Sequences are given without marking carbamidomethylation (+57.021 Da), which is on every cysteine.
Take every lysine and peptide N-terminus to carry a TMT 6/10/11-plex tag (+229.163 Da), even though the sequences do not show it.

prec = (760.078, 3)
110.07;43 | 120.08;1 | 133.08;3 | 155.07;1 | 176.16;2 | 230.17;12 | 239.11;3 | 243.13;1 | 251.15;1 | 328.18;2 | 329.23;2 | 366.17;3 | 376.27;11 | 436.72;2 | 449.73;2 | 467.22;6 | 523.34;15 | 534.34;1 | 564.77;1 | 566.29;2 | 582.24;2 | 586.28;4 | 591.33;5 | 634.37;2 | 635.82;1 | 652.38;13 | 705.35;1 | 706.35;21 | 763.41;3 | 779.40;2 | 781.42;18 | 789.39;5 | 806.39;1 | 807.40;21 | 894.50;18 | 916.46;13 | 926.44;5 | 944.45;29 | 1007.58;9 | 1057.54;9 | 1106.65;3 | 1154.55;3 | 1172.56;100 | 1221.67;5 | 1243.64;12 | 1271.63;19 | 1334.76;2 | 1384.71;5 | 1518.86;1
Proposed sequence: VFDDTHLDVLLEEFK, fairly high, 90%
PTMs: only the fixed ones
Chemical formula: C100[13C]8H166N20[15N]2O31
Monoisotopic mass: 2277.2298 Da
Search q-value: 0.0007
Source protein: Uncharacterized protein (NEMVEDRAFT_v1g178345, A7RIF4)
Neutral mass: 2277.212 Da
Stretches of unproven order: F2-D3
Fragment matches:
Imm-H 110.07
Imm-F 120.08
cleaved tag 230.17
internal-TH 239.11
internal-LE 243.13
internal-HL 251.15
internal-LDV 328.18
b1 329.23
internal-HLD 366.17
y1 376.27
internal-DTHL 467.22
y2 523.34
b3 591.33
y3-H2O 634.37
y3 652.38
b4 706.35
y4-H2O 763.41
a5 779.40
y4 781.42
b5-H2O 789.39
b5 807.40
y5 894.50
a6 916.46
b6-H2O 926.44
b6 944.45
y6 1007.58
b7 1057.54
y7 1106.65
b8-H2O 1154.55
b8 1172.56
y8 1221.67
a9 1243.64
b9 1271.63
y9 1334.76
b10 1384.71

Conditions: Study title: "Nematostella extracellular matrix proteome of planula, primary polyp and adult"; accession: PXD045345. Sampled organism(s): Nematostella vectensis. Recorded for this sample: material: decellularized mesoglea (extracellular matrix). Digested with trypsin. For these measurements the instrument was Q Exactive.